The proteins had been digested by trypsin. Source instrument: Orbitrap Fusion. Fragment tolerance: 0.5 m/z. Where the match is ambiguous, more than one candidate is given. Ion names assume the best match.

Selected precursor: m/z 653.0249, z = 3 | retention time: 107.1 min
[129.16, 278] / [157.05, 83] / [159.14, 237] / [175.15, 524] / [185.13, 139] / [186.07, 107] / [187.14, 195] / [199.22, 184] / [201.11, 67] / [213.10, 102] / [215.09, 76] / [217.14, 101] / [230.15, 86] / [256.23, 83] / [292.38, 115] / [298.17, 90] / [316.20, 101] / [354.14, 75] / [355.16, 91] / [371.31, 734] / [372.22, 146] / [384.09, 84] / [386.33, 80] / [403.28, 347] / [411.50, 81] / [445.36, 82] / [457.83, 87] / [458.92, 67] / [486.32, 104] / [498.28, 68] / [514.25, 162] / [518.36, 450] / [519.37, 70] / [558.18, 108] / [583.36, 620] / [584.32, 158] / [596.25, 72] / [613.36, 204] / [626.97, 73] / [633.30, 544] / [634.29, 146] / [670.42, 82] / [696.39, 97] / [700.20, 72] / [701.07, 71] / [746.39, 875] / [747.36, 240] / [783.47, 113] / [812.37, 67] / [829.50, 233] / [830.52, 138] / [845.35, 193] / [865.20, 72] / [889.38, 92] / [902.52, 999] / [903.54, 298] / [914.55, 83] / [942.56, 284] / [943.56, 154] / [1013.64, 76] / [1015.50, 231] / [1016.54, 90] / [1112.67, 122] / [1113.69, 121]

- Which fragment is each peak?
  902.52 → y8
746.39 → y6
633.30 → y5
175.15 → y1
518.36 → y4
403.28 → y3
903.54 → y8 isotope
942.56 → b9
747.36 → y6 isotope
829.50 → b8
1015.50 → y9
613.36 → b6
845.35 → y7
514.25 → b5
943.56 → b9 isotope
634.29 → y5 isotope
830.52 → b8 isotope
1112.67 → b11
486.32 → a5
1016.54 → y9 isotope
230.15 → b2
812.37 → b8-NH3

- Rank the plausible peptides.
  TKANVVSELLGVLDDLDR (0.99)

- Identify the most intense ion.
  Ion: y8. m/z: 902.52. Corresponds to the last 8 residues (GVLDDLDR), charge 1+.